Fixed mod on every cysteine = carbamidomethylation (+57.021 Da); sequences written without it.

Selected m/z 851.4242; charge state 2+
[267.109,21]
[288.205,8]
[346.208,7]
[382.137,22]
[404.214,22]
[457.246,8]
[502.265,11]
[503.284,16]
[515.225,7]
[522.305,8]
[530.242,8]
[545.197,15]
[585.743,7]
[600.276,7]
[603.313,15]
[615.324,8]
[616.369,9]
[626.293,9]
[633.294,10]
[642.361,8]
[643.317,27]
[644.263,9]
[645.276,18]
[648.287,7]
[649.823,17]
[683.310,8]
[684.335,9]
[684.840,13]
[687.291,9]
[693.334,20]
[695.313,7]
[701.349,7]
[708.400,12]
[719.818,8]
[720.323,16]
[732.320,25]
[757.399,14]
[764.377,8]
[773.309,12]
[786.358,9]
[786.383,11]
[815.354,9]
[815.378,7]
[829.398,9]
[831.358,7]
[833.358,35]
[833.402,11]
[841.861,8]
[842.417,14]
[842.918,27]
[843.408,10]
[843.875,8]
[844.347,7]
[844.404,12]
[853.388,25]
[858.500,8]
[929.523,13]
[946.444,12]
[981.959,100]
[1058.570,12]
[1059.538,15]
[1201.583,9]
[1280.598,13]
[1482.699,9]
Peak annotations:
267.11  b2
382.14  b3
404.21  y4
503.28  y5
545.20  b4
600.28  b10^2+
616.37  y6
644.26  b5
649.82  b11^2+
773.31  b6
842.42  p-H2O^2+
842.92  p-NH3^2+
844.35  b7
858.50  y8
929.52  y9
1058.57  y10
1280.60  b11-H2O
Top candidate: HEDYVEAIELVEAGK, secure, 99%
PTMs: none; Theoretical neutral mass: 1700.8257 Da; Precursor mass error: +4.8 ppm; Cleavages seen: 9 of 14; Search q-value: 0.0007; From protein: Alcohol dehydrogenase GroES domain protein (Cthe_0388, A3DCE7); Residues: 288-302; Protein's organism: Acetivibrio thermocellus; Residues the ladder does not order: H1-E2, I8-E9, E12-K15

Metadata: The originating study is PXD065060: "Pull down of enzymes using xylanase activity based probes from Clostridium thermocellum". Material from Acetivibrio thermocellus DSM 2360 was analysed. Peptides were produced with trypsin as the protease. Source instrument: timsTOF HT.